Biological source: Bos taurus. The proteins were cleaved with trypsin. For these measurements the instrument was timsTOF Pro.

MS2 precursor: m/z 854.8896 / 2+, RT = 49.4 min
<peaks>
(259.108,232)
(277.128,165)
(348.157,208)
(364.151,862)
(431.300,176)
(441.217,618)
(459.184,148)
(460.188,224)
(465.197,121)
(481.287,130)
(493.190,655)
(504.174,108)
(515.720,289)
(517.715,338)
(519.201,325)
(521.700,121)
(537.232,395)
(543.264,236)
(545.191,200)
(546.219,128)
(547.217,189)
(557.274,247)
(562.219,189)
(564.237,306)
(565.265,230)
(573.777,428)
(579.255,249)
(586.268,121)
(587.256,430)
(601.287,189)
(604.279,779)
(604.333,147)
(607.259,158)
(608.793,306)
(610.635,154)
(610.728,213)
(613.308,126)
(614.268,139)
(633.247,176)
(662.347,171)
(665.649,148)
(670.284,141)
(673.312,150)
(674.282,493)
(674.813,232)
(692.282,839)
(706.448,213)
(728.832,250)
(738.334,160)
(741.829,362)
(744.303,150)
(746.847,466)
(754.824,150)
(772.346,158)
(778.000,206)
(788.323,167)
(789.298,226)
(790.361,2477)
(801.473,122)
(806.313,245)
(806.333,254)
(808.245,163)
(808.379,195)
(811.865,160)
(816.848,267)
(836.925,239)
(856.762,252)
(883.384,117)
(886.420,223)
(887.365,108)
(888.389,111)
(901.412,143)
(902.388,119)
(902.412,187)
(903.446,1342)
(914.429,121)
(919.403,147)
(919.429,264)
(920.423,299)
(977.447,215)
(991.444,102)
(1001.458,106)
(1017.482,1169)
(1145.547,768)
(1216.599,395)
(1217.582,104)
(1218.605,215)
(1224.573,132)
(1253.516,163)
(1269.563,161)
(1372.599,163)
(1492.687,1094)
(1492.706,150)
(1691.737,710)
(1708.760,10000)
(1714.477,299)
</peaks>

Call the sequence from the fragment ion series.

The precursor's neutral mass is 1707.765 Da, given m/z 854.8896 and charge 2+.

y series from the C-terminal end, starting value H2O + H+ (19.018):
y? 441.217: +422.199 = a gap that this step does not resolve
y? 604.279: +163.062 = Y
y? 790.361: +186.082 = W
y? 903.446: +113.085 = L/I
y? 1017.482: +114.036 = N
y? 1145.547: +128.065 = Q
y? 1216.599: +71.052 = A
y? 1492.706: +276.107 = a mass that would fit E + F
Intact peptide (MH+) less the final y ion: 216.07 = a mass that would fit D + T, or E + S

The b series is read from the N-terminus and starts from a proton (1.007):
b? 364.151: +363.144 = a gap that this step does not resolve
b? 493.190: +129.039 = E
b? 564.237: +71.047 = A
b? 692.282: +128.045 = Q
b? 806.333: +114.051 = N
b? 919.403: +113.070 = L/I

Between the cleavages of b 364.151 and y 1492.706, by the precursor mass: 147.08 = F

Partial sequence: <216.07>FEAQNLWY<422.199>. I and L are not distinguished.

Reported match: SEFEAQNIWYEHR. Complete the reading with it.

Gap 216.07 -> SE (216.075)
Gap 422.199 -> EHR (422.203)
Its calculated mass is 1707.764 Da, and the precursor gives 1707.765.

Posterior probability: 99%
Peak assignments: y3 = 441.22, y4 = 604.28, y5 = 790.36, y6 = 903.45, y7 = 1017.48, y8 = 1145.55, y9 = 1216.60, y9++ = 608.79, y10++ = 673.31, y11 = 1492.71, y11++ = 746.85, b3 = 364.15, b4 = 493.19, b5 = 564.24, b6 = 692.28, b7 = 806.33, b8 = 919.40, y4-H2O = 586.27, y4-NH3 = 587.26, y5-H2O = 772.35, y6-NH3 = 886.42, y11-NH3++ = 738.33, b5-H2O = 546.22, b6-H2O = 674.28, b7-H2O = 788.32, b7-NH3 = 789.30, b8-H2O = 901.41, b8-NH3 = 902.39, a4 = 465.20, prec = 1708.76